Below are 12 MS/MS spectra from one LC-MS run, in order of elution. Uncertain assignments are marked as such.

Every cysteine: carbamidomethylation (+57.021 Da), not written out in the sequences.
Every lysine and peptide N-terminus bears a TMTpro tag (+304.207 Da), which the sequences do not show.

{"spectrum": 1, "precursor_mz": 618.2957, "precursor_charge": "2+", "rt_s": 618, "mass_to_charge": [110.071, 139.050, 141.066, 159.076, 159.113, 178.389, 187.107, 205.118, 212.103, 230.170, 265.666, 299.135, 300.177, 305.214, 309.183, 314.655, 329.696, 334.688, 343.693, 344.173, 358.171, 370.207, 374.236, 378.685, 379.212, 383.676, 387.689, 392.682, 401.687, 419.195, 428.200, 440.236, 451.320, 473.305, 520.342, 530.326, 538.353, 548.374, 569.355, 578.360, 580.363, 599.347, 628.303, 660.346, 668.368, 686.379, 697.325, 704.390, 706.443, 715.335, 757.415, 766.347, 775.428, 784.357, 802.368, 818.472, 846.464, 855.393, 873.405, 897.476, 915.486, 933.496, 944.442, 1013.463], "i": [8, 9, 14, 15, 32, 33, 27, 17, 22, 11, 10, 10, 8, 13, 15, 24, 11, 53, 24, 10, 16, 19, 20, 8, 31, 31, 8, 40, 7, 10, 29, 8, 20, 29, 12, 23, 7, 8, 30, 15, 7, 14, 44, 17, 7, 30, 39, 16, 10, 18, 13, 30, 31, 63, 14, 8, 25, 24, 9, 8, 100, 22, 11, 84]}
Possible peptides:
- S(+79.97)VGSSAASVS	95%
Precursor mass error: +0.1 ppm
Interpreted peaks: b8-18 1013.46; b5-18 784.36; b3 628.30; b4-18 697.33; b6-98 775.43; b2-98 473.31; y2-18 187.11; b7-98 846.46; b6-18 855.39; b3-98 530.33; b8-98 933.50; b4 715.34; y2 205.12; b5-98 704.39; b5 802.37; whole tag 305.21; b7 944.44; b6 873.41

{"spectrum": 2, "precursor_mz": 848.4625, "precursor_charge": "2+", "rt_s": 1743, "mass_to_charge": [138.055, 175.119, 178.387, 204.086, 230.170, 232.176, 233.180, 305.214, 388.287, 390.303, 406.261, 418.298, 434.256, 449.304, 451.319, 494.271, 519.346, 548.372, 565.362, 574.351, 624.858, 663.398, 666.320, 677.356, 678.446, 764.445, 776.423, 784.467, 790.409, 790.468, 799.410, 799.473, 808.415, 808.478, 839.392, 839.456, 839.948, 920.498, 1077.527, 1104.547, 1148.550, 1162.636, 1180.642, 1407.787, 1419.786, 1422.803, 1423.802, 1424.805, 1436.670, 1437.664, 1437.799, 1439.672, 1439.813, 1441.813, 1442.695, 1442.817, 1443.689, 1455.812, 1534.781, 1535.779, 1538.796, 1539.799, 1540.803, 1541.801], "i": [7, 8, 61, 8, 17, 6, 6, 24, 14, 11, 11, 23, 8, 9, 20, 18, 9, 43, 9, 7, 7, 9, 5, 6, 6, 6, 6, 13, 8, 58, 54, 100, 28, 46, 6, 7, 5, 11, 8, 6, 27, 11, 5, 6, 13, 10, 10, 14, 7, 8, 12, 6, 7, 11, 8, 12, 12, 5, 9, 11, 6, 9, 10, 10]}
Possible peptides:
- EGWVEQDPK	95%
Precursor mass error: -1.2 ppm
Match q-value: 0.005
Interpreted peaks: y2 548.37; b7 1148.55; whole tag 305.21; y1 451.32; y5 920.50; a1 406.26; y3 663.40; b1 434.26; p-18^2+ 839.46; b3 677.36; b4 776.42; p-17^2+ 839.95

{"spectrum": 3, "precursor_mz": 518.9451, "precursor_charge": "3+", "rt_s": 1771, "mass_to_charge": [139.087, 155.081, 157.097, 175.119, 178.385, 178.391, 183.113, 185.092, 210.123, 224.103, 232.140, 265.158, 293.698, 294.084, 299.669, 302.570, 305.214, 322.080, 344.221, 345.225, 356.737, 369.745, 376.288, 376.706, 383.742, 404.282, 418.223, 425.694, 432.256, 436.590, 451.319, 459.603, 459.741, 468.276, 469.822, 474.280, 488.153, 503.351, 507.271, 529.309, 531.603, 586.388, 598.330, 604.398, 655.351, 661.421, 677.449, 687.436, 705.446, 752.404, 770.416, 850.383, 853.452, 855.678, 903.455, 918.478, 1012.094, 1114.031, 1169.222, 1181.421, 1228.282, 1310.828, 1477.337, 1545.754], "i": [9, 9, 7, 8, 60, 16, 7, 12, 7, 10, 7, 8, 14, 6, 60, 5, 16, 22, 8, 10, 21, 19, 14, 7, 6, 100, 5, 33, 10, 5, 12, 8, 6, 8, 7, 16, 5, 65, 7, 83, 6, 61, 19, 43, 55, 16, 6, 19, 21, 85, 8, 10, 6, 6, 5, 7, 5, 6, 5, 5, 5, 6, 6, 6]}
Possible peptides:
- LSLSPPQT(+79.97)TAR	35%
- LSLSPPQTT(+79.97)AR	20%
Interpreted peaks, taking the likeliest candidate: y7-98 752.40; y6-98 655.35; y7^2+ 425.69; b4 705.45; b4-18 687.44; whole tag 305.21; y7 850.38; y1 175.12; y7-98^2+ 376.71; a4 677.45

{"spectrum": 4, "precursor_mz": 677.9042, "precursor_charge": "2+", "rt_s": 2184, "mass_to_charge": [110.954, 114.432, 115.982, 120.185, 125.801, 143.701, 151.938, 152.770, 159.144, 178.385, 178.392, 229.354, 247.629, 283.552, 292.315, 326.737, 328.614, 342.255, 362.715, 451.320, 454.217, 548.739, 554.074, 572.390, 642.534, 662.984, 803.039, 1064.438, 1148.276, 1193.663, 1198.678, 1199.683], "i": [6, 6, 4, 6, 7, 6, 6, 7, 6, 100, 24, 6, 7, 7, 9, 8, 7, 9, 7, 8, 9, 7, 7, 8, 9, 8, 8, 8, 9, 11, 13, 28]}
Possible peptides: unknown

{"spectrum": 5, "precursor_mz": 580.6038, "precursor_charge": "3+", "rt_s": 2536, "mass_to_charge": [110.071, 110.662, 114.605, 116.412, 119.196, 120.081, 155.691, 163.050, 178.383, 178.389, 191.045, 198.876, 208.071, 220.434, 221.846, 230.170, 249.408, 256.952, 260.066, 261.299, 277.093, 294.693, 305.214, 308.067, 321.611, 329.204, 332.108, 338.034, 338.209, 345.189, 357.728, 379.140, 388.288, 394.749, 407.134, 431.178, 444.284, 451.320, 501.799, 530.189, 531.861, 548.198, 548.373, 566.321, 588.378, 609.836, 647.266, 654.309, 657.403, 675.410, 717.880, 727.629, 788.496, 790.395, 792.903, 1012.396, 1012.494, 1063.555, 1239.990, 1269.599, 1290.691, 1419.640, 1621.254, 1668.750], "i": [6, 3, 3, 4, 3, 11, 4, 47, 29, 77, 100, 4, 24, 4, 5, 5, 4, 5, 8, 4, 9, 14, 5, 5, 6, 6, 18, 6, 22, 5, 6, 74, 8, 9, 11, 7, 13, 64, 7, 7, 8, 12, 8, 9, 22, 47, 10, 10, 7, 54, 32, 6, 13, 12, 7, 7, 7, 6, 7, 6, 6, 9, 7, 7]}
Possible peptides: unassigned

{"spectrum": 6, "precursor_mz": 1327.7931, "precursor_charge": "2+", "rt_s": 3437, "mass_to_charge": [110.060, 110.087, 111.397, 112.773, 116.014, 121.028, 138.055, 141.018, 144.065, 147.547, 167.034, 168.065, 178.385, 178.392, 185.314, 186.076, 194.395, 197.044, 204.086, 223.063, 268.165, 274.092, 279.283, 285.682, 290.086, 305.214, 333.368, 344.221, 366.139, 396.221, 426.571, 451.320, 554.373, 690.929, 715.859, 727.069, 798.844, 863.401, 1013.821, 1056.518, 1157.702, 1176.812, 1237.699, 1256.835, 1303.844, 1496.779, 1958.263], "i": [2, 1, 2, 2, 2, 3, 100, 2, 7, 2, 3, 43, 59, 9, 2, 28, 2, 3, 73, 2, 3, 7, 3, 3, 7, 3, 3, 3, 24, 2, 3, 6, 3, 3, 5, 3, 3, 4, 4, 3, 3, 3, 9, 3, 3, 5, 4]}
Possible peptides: unknown

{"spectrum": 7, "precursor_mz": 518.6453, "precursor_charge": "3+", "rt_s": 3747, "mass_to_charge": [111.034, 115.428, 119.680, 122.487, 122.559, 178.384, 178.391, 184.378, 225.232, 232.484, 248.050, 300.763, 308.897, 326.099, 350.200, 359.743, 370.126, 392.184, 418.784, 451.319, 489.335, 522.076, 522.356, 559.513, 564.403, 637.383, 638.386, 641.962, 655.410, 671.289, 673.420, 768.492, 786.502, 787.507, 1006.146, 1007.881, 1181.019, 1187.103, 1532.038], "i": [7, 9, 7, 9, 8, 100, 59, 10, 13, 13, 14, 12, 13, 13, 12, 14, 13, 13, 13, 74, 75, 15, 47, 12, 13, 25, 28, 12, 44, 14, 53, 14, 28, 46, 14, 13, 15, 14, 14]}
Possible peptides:
- LAPSLMDAK	98%
Precursor mass error: -0.2 ppm
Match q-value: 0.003
Interpreted peaks: b2 489.34; y1 451.32; b4 673.42; y2 522.36; b4-18 655.41; b5 786.50; y3 637.38; b5-18 768.49

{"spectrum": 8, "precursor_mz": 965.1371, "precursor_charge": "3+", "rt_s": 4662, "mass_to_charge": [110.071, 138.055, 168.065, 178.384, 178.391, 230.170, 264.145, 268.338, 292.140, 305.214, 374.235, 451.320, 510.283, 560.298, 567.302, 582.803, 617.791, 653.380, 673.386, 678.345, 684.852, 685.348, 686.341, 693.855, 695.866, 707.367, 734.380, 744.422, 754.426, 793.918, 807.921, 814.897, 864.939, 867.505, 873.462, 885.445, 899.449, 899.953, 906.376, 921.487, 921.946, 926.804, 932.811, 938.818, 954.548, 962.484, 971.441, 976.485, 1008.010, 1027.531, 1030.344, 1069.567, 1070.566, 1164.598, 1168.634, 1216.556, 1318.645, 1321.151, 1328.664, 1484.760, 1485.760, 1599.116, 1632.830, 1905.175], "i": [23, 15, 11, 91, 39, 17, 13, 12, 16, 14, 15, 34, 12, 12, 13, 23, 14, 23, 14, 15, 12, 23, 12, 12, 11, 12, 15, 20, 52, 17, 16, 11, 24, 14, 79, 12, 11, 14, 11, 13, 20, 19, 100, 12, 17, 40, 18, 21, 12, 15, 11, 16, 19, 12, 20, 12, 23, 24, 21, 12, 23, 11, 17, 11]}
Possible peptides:
- S(+79.97)ELGAEPGHFGVCVDSLTSDK	99%
Precursor mass error: +1.1 ppm
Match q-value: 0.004
Interpreted peaks: b6-98 873.46; y4 754.43; y1 451.32; y3 653.38; immonium H 110.07; b9-98^2+ 582.80; y9 1328.66; b5-98 744.42; y8 1168.63; y7 isotope 1070.57; b6 971.44; y6 954.55; int. PGH 292.14; y7 1069.57; b12-98^2+ 734.38; b8-98 1027.53; whole tag 305.21; y5 867.51; b4-98 673.39; b9-98 1164.60; b11-98^2+ 684.85; y11 1484.76; a3 686.34

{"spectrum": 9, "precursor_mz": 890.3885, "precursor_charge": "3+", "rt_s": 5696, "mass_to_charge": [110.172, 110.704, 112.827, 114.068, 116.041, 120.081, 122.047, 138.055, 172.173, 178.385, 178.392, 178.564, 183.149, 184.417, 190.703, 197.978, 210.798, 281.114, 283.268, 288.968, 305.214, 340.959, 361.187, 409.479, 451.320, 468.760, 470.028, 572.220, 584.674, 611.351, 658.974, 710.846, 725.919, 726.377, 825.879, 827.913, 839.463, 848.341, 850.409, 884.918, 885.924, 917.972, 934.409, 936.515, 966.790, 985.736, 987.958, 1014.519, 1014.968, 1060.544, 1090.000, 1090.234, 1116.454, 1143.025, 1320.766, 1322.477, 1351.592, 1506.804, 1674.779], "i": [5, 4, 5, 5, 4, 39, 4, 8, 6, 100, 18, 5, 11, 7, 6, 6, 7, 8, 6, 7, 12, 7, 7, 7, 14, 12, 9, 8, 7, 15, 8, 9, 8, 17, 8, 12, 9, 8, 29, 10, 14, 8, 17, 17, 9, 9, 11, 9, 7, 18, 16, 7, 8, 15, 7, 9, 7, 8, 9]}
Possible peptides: not identified

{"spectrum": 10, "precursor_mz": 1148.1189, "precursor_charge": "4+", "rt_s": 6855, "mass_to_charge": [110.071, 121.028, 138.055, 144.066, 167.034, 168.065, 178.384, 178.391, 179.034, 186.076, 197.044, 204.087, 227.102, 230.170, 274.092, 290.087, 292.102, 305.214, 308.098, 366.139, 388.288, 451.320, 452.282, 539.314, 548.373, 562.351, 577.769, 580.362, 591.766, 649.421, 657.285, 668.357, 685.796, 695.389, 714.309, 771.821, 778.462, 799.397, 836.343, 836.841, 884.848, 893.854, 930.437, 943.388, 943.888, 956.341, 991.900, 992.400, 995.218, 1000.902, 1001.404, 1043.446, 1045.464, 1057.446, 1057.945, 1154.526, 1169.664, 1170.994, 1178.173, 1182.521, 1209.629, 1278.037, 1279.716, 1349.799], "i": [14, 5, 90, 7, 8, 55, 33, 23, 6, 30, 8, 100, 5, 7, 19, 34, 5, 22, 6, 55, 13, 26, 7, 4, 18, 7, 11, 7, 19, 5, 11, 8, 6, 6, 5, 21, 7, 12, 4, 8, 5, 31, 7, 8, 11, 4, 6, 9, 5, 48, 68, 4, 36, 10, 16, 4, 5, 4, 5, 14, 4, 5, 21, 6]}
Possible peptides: unknown

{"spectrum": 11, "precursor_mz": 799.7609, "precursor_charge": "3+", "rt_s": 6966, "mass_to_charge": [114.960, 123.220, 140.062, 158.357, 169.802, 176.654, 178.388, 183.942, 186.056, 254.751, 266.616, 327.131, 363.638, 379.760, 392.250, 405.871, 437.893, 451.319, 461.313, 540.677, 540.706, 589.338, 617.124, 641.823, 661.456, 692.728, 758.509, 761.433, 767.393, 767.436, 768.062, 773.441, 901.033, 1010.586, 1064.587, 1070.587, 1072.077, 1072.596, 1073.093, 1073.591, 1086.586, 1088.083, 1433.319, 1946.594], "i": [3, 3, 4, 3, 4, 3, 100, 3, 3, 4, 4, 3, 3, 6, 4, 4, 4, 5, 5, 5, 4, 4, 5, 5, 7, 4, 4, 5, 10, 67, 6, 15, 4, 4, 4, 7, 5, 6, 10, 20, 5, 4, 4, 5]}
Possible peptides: unidentified

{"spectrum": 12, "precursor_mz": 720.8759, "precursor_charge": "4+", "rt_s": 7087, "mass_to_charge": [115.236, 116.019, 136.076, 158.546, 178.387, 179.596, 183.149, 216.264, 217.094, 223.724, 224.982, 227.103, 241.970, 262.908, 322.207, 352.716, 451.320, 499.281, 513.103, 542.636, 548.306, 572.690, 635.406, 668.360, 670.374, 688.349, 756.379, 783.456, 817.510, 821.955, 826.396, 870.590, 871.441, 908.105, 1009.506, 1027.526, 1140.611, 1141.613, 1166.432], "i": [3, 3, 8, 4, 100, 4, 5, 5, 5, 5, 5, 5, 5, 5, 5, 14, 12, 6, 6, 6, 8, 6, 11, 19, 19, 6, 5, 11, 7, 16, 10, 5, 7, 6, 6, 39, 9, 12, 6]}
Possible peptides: no reliable match

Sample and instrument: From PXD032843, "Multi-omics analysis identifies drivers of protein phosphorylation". Biological source: Mus musculus. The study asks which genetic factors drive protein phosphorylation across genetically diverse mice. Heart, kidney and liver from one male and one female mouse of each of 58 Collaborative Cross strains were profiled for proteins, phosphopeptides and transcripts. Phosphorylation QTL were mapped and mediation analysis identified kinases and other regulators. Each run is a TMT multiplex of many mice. Experimental condition: strain: Collaborative Cross strains (mixed in multiplex); material: kidney; treatment: fasted 6 hours; extract: Fe-NTA phosphopeptide enrichment; multiplexed samples: male and female mice of 58 Collaborative Cross strains plus pooled reference. The proteins had been digested by trypsin. Fragmentation | HCD.